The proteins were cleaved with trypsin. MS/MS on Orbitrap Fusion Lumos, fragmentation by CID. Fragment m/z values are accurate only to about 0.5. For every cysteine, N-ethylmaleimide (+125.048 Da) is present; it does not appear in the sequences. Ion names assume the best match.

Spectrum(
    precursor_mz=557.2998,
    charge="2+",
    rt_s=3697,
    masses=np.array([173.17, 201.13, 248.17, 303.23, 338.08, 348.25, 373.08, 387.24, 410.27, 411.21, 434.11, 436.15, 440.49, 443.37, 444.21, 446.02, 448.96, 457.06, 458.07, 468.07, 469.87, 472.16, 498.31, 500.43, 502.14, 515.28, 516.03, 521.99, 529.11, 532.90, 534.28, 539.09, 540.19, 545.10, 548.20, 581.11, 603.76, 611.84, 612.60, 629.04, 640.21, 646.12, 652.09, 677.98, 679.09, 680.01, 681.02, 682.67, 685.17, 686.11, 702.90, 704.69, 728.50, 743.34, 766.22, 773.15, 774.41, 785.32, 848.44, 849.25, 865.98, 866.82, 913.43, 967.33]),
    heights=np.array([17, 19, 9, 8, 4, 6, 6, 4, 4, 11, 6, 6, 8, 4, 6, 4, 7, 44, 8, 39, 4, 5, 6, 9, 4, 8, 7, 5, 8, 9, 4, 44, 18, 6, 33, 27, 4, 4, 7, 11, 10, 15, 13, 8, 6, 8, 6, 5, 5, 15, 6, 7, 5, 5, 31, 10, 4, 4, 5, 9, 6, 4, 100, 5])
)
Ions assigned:
y2 248.17
y3 411.21
y4 468.07
y5 581.11
y6 652.09
y7 766.22
y8 913.43
y8^2+ 457.06
b2 201.13
b5 532.90
b6 646.12
b9 967.33
b5-17 516.03
b6-17 629.04
b7-18 685.17
b7-17 686.11
b8-17 849.25
a2 173.17
a4 434.11
precursor-18^2+ 548.20
Sequence: SLFNALGYTK (confidence 99%)
PTMs: none; Calculated mass: 1112.5866 Da; Mass error: -1.4 ppm; Backbone bonds with an ion: 8 of 9; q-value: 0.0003; Neutral mass: 1112.585 Da; Order taken from the database: S1-L2